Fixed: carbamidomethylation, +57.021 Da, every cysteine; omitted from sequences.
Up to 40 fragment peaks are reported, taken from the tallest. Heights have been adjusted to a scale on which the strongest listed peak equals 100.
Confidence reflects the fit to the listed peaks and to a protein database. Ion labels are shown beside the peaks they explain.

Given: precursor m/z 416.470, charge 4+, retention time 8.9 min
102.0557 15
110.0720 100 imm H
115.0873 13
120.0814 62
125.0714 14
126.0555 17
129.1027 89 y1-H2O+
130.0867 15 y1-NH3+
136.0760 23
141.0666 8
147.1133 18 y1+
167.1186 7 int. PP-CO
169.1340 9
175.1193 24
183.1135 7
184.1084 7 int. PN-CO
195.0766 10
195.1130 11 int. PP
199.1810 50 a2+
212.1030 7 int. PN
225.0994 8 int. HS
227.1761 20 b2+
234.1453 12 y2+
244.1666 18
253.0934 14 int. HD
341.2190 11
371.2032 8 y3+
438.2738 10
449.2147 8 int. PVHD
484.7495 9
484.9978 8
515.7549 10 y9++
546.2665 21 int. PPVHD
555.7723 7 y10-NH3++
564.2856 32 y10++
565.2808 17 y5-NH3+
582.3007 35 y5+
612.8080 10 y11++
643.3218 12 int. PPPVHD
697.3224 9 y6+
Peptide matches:
1) LLN[+0.9840]PPPPVHDPNHSK [0.90]
2) LLNPPPPVHDPNHSK at M+1 [0.10]
The extra dalton could be deamidation or an isotope peak.
Mods: deamidation on N3
Chemical formula: C75H115N21O22
Share of listed intensity explained: 67%
Bond coverage: 9 of 14
From protein: KAT8 regulatory NSL complex subunit 1 (KANSL1, Q7Z3B3)
Location: 771-785
Observed mass: 1661.851 Da
Residues whose order the peaks leave open: N3-P4, P7-H9, P11-N12

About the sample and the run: Taxon: Homo sapiens. Experimental condition: material: peripheral blood mononuclear cells; treatment: inflammatory stimulation; extract: nuclear proteins; method: Q Exactive LC-MS/MS. Proteolysis: trypsin. Precursors were fragmented using HCD.